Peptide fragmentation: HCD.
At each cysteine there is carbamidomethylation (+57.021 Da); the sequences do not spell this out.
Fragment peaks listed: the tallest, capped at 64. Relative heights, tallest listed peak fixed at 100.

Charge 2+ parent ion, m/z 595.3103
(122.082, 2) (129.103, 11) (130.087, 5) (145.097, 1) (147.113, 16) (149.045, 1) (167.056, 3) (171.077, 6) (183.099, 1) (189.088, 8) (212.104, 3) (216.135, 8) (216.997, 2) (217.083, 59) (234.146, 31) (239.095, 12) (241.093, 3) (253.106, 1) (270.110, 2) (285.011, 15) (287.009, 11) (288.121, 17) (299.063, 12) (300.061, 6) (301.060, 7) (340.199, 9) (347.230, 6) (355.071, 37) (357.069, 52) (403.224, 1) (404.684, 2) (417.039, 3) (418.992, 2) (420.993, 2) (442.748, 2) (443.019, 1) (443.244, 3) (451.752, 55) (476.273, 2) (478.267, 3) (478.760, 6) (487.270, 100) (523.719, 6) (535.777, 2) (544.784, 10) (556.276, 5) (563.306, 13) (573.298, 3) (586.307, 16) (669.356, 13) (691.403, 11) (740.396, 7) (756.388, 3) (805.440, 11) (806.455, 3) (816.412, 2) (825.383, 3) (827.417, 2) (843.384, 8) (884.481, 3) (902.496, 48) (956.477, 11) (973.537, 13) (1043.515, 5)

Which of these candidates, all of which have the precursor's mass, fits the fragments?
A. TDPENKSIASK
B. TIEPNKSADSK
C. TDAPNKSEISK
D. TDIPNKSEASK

Pick C, TDAPNKSEISK.

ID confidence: 0.99
Ions assigned: y_1 (147.113), y_2 (234.146), y_3 (347.230), y_4 (476.273), y_5 (563.306), y_6 (691.403), y_7 (805.440), y_7^2 (403.224), y_8 (902.496), y_8^2 (451.752), y_9 (973.537), y_9^2 (487.270), y_10^2 (544.784), b_2 (217.083), b_3 (288.121), b_8 (843.384), b_9 (956.477), y_1-18 (129.103), y_1-17 (130.087), y_2-18 (216.135), y_8-18 (884.481), y_8-18^2 (442.748), y_9-18^2 (478.267), y_9-17^2 (478.760), y_10-18^2 (535.777), b_3-18 (270.110), b_8-18 (825.383), a_2 (189.088), precursor-18^2 (586.307), internal-PN (212.104), internal-PNK (340.199), internal-PNKSE (556.276), internal-PNKSEI (669.356)